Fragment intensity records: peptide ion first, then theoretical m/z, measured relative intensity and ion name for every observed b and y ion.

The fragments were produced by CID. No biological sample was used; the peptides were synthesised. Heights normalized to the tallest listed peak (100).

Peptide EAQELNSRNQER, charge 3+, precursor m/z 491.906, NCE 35
175.119	2	y1
201.087	2	b2
273.635	1	y4(2+)
304.162	4	y2
329.146	2	b3
351.686	5	y5(2+)
395.202	34	y6(2+)
432.220	3	y3
452.223	100	y7(2+)
458.188	3	b4
508.765	50	y8(2+)
521.749	1	b9(2+)
546.263	8	y4
571.272	1	b5
573.286	78	y9(2+)
585.779	2	b10(2+)
637.316	15	y10(2+)
650.300	2	b11(2+)
672.834	9	y11(2+)
685.315	1	b6
702.364	1	y5
789.396	1	y6

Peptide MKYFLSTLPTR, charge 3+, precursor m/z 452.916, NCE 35
175.119	4	y1
187.113	8	y3(2+)
212.107	1	b3(2+)
260.143	3	b2
276.167	2	y2
294.179	5	y5(2+)
337.695	9	y6(2+)
342.183	8	b5(2+)
373.219	100	y3
385.699	30	b6(2+)
394.237	1	y7(2+)
423.206	3	b3
436.223	11	b7(2+)
486.303	13	y4
492.765	45	b8(2+)
541.291	2	b9(2+)
549.303	8	y9(2+)
570.274	3	b4
587.351	9	y5
591.815	1	b10(2+)
613.351	18	y10(2+)
674.383	6	y6
683.359	7	b5
770.391	4	b6
787.467	1	y7
871.438	6	b7
984.522	2	b8

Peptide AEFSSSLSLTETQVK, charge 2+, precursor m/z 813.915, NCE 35
246.181	3	y2
348.155	4	b3
374.240	5	y3
435.187	3	b4
453.251	4	y8(2+)
475.287	22	y4
509.793	1	y9(2+)
522.219	34	b5
553.309	1	y10(2+)
604.330	20	y5
609.251	6	b6
640.341	3	y12(2+)
705.378	60	y6
713.875	100	y13(2+)
722.336	19	b7
778.396	7	y14(2+)
818.462	2	y7
905.494	68	y8
922.452	8	b9
1018.578	19	y9
1023.499	7	b10
1105.610	20	y10
1152.542	10	b11
1192.642	8	y11
1253.590	5	b12
1279.674	10	y12
1381.648	4	b13
1426.742	3	y13
1480.717	14	b14

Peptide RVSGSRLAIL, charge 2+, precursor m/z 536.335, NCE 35
244.135	1	b5(2+)
245.186	14	y2
256.177	4	b2
293.208	1	y5(2+)
316.223	2	y3
322.185	30	b6(2+)
343.209	4	b3
378.727	9	b7(2+)
400.230	18	b4
414.246	64	b8(2+)
429.307	4	y4
458.285	3	y9(2+)
470.788	100	b9(2+)
487.262	8	b5
585.408	3	y5
643.363	4	b6
672.440	3	y6
729.462	8	y7
756.448	2	b7
816.494	26	y8
827.485	18	b8
915.562	37	y9
940.569	10	b9

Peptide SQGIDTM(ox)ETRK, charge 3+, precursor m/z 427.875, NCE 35
147.113	1	y1
152.111	1	y2(2+)
202.634	1	y3(2+)
216.098	9	b2
267.156	1	y4(2+)
273.119	1	b3
303.214	1	y2
340.673	1	y5(2+)
386.203	1	b4
391.197	7	y6(2+)
404.262	1	y3
448.711	3	y7(2+)
501.230	2	b5
505.253	4	y8(2+)
533.763	100	y9(2+)
568.256	1	b10(2+)
597.793	1	y10(2+)
602.278	1	b6
680.340	1	y5
749.313	1	b7
781.387	1	y6
878.356	1	b8
896.414	1	y7
1009.498	1	y8
1066.520	1	y9